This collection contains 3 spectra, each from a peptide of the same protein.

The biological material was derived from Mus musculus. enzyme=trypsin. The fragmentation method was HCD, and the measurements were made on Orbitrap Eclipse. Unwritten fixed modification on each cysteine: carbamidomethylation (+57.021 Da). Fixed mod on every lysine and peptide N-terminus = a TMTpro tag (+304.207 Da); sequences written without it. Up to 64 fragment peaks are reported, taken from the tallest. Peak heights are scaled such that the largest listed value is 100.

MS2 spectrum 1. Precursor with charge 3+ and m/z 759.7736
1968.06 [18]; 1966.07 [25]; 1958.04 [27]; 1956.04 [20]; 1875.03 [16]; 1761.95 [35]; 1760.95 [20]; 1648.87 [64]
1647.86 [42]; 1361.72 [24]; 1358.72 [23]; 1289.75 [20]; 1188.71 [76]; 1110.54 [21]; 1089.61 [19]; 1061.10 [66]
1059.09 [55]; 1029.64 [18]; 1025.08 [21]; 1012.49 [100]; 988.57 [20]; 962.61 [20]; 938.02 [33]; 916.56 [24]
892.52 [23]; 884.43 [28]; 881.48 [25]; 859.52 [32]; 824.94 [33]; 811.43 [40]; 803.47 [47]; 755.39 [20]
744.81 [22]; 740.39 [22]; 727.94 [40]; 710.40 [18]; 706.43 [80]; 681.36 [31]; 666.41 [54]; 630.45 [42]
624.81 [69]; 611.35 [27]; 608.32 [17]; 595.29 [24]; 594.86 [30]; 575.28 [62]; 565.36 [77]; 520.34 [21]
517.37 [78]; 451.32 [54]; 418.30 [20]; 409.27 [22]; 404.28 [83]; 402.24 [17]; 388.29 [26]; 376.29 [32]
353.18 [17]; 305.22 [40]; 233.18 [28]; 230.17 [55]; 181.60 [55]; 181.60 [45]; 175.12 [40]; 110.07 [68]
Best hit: VLIGGDETPEGQKAVR (high, 99%)
Peaks accounted for:
m/z 404.28: b1
m/z 517.37: b2
m/z 1188.71: y8
m/z 1648.87: y13 M+1
m/z 630.45: b3
m/z 1647.86: y13
m/z 305.22: whole tag
m/z 175.12: y1
m/z 1761.95: y14 M+1
m/z 859.52: b6
m/z 376.29: a1
m/z 594.86: y8(2+)
m/z 988.57: b7
m/z 1760.95: y14
m/z 1289.75: y9
m/z 962.61: y6
m/z 1089.61: b8

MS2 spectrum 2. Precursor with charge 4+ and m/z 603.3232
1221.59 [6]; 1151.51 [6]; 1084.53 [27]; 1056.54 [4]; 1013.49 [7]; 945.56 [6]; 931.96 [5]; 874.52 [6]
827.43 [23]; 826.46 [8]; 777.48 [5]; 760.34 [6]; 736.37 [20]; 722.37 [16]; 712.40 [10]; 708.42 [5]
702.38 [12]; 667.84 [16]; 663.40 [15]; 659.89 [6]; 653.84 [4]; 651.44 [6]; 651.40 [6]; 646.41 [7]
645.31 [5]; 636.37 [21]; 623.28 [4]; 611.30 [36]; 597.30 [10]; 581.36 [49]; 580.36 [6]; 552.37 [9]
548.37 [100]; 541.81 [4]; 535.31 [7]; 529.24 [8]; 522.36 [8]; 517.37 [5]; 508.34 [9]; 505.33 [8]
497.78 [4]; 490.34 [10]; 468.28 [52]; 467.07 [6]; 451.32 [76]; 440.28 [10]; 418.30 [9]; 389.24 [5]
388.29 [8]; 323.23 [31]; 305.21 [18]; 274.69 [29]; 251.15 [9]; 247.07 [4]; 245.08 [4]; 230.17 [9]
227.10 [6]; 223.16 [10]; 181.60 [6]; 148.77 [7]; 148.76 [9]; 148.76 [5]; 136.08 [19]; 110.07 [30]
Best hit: YLMDEGAHLHIYDPK (high, 99%)
Peaks accounted for:
m/z 548.37: y2
m/z 451.32: y1
m/z 468.28: b1
m/z 581.36: b2
m/z 611.30: b8(2+)
m/z 110.07: immonium H
m/z 274.69: y2(2+)
m/z 1084.53: b7
m/z 827.43: b4
m/z 736.37: b10(2+)
m/z 136.08: immonium Y
m/z 305.21: whole tag
m/z 667.84: b9(2+)
m/z 663.40: y3
m/z 712.40: b3
m/z 440.28: a1
m/z 223.16: internal-HL-CO
m/z 251.15: internal-HL
m/z 529.24: internal-HIYD
m/z 826.46: y4
m/z 1013.49: b6
m/z 1221.59: b8
m/z 931.96: b13(2+)
m/z 247.07: internal-MD
m/z 245.08: internal-DE
m/z 1056.54: a7

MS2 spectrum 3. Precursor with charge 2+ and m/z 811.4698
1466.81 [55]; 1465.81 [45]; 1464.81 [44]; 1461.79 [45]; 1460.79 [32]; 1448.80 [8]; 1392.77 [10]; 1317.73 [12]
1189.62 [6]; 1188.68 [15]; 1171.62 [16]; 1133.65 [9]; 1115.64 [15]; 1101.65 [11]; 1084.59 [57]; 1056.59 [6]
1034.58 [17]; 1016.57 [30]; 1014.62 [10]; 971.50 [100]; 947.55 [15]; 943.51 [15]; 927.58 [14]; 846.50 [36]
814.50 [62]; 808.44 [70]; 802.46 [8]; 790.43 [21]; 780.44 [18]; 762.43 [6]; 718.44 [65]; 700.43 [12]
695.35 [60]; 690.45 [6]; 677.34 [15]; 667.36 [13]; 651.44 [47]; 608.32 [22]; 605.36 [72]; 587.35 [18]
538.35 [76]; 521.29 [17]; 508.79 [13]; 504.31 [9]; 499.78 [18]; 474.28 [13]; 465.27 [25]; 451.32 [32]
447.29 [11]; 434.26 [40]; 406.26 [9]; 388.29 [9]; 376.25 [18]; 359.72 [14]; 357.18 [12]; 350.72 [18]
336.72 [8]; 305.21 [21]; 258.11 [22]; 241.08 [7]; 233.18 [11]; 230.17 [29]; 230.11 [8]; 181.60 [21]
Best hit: ESSSIYISK (high, 99%)
Peaks accounted for:
m/z 971.50: b6
m/z 538.35: y2
m/z 808.44: b5
m/z 814.50: y4
m/z 695.35: b4
m/z 1084.59: b7
m/z 651.44: y3
m/z 434.26: b1
m/z 451.32: y1
m/z 608.32: b3
m/z 790.43: b5-H2O
m/z 305.21: whole tag
m/z 780.44: a5
m/z 521.29: b2
m/z 1171.62: b8
m/z 677.34: b4-H2O
m/z 1188.68: y8
m/z 943.51: a6
m/z 927.58: y5
m/z 667.36: a4
m/z 1101.65: y7
m/z 1014.62: y6
m/z 406.26: a1
m/z 802.46: precursor-H2O(2+)
m/z 1056.59: a7

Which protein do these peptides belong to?
UDP-glucose 6-dehydrogenase (Ugdh, O70475).

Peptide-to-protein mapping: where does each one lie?
VLIGGDETPEGQKAVR (178-193), ESSSIYISK (347-355), YLMDEGAHLHIYDPK (356-370).

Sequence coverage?
8% of the protein: 40 of 493 residues.